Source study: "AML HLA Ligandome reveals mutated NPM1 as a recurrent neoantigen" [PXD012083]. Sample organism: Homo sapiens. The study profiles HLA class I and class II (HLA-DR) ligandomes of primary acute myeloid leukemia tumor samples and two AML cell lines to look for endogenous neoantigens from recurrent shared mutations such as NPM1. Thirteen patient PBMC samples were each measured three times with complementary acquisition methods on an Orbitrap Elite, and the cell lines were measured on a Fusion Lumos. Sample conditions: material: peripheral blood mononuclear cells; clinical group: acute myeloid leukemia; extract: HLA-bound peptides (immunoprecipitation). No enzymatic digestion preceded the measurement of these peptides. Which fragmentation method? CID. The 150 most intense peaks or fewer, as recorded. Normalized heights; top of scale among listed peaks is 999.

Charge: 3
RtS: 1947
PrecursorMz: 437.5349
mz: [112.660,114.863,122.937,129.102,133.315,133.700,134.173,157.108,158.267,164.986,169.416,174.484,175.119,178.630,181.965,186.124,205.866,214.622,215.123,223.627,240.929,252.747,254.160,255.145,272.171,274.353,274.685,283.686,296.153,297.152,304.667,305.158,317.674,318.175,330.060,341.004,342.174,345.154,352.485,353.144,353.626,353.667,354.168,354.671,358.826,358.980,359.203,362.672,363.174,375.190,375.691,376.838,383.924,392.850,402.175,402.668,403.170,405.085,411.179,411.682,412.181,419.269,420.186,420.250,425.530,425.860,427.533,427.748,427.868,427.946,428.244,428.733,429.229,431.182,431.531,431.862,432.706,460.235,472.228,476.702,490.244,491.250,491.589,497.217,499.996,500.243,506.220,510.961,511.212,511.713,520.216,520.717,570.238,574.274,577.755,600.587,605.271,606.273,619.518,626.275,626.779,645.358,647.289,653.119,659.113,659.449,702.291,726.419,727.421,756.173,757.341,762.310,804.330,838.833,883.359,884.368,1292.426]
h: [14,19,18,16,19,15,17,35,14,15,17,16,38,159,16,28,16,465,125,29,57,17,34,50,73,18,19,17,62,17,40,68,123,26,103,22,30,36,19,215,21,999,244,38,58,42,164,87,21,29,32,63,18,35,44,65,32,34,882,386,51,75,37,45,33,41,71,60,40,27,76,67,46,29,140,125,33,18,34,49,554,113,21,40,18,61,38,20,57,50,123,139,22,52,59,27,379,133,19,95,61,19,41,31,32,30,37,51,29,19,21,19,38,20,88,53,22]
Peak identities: b2^2+ (157.108); y1 (175.119); b3^2+ (214.622); b3^2+ isotope (215.123); y2-H2O (254.160); y2-NH3 (255.145); y2 (272.171); b4^2+ (296.153); y3-NH3 (342.174); b5-NH3^2+ (345.154); b5^2+ (353.667); b5^2+ isotope (354.168); b5^2+ 2nd isotope (354.671); y3 (359.203); b6-H2O^2+ (402.175); b6-NH3^2+ (402.668); b6-NH3^2+ isotope (403.170); b6^2+ (411.179); b6^2+ isotope (411.682); b6^2+ 2nd isotope (412.181); parent-H2O^3+ (431.531); parent-H2O^3+ isotope (431.862); y4-H2O (472.228); b7^2+ (476.702); y4 (490.244); y4 isotope (491.250); b8-H2O^2+ (511.212); b8-H2O^2+ isotope (511.713); b8^2+ (520.216); b8^2+ isotope (520.717); b4-NH3 (574.274); y5 (605.271); y5 isotope (606.273); y6-H2O (702.291); b6-NH3 (804.330); y7 (883.359); y7 isotope (884.368)
Proposed peptides:
1) RRDYDDMSPR - 99%
Elemental formula: C52H83N19O19S | Calculated mass: 1309.5833 Da | Share of listed intensity explained: 66% | Bonds covered: 8 of 9 | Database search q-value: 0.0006 | Source protein: Heterogeneous nuclear ribonucleoprotein K (HNRNPK, P61978) | Taxon: Homo sapiens